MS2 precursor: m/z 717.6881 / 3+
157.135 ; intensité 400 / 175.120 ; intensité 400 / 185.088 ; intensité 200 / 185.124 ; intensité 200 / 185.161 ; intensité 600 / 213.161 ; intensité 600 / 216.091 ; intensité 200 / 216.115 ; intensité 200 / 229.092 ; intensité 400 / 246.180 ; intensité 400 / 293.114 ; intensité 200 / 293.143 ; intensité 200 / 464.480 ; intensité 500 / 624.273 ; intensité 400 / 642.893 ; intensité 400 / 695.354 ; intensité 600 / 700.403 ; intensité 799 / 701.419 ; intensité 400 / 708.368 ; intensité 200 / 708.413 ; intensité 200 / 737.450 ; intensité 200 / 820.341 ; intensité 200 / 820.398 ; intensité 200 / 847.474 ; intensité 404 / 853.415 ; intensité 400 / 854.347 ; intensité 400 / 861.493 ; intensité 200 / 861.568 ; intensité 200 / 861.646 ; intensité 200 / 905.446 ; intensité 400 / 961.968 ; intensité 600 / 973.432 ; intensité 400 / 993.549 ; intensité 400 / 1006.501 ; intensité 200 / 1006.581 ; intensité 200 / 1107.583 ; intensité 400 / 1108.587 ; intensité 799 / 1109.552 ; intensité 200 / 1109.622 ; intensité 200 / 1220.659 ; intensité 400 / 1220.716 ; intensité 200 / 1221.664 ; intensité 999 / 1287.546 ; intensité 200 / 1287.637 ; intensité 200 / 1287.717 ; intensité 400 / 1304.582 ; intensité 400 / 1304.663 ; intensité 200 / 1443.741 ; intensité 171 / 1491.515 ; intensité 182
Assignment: NNLDEAKENFEFAVQNIR (confidence 0.90)
PTMs: none
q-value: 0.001
Precursor neutral mass: 2150.042 Da
Order taken from the database: D4-E11, A13-I17
Assignments: y6 = 700.403 | y16 2+ = 961.968 | y7 = 847.474 | y1 = 175.120 | b2 = 229.092 | y15 2+ = 905.446 | b11 = 1304.582 | b11-NH3 = 1287.546

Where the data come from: Sample details: organism: Schwanniomyces etchellsii; strain: CECT 11406; material: yeast cells. The peptides come from proteins digested with trypsin. Spectra from TripleTOF 6600+.